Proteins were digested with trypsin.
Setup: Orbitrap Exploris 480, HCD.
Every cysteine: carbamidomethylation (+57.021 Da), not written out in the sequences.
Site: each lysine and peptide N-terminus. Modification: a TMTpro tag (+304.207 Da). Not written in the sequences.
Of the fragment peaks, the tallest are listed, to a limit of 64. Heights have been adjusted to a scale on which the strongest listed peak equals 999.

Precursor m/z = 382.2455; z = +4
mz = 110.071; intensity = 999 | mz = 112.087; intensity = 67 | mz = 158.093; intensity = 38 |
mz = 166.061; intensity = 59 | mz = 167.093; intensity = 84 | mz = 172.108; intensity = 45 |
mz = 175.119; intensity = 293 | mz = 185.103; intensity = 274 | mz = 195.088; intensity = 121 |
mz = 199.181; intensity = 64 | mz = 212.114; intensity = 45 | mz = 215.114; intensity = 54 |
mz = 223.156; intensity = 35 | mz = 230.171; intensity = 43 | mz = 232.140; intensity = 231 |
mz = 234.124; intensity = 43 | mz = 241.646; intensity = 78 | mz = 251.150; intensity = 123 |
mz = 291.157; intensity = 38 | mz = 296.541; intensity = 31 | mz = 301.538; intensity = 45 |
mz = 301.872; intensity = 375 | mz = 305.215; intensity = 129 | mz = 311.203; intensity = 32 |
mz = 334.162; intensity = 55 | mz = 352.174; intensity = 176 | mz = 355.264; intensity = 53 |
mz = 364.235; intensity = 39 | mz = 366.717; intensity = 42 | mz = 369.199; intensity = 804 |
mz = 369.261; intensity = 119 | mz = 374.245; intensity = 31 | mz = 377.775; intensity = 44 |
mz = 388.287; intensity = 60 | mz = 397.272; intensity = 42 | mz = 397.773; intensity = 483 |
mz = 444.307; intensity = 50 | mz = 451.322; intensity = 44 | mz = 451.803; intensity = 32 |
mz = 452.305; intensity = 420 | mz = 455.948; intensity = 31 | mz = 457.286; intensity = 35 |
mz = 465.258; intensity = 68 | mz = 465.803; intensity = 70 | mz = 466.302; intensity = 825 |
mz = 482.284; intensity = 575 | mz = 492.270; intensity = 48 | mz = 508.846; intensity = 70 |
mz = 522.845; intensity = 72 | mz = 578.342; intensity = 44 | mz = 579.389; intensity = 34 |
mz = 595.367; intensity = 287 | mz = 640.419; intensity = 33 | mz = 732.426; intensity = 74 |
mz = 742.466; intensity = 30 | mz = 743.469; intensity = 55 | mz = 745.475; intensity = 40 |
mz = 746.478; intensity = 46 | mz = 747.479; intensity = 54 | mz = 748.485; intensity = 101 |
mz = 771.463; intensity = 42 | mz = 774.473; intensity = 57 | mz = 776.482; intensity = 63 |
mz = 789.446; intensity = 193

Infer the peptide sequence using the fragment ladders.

The 4+ precursor at m/z 382.2455 corresponds to a neutral mass of 1524.953 Da.

Beginning at water plus a proton (19.018), read the y ions from the C-terminus:
y1 175.119: +156.101 = R
y2 232.140: +57.021 = G
y3 369.199: +137.059 = H
y4 482.284: +113.085 = L/I
y5 595.367: +113.083 = L/I
y6 732.426: +137.059 = H
y7 789.446: +57.020 = G
Final y -> MH+: 736.51 = K(+304.21) with the terminal +304.21

The peptide that matches is KGHLIHGR, with a calculated mass of 1524.950 Da. The mass differences alone cannot distinguish L from I.

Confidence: 0.99
What each peak is:
  110.071 Imm-H
  112.087 Imm-R-17
  158.093 y1-17
  167.093 internal GH-28
  175.119 y1
  185.103 y3^2
  195.088 internal GH
  215.114 y2-17
  223.156 internal HL-28
  232.140 y2
  241.646 y4^2
  251.150 internal HL
  305.215 cleaved tag
  311.203 b3^3
  352.174 y3-17
  364.235 internal HLI
  366.717 y6^2
  369.199 y3
  369.261 b1^2
  397.773 b2^2
  465.258 y4-17
  466.302 b3^2
  482.284 y4
  522.845 b4^2
  578.342 y5-17
  579.389 b5^2
  595.367 y5
  732.426 y6
  789.446 y7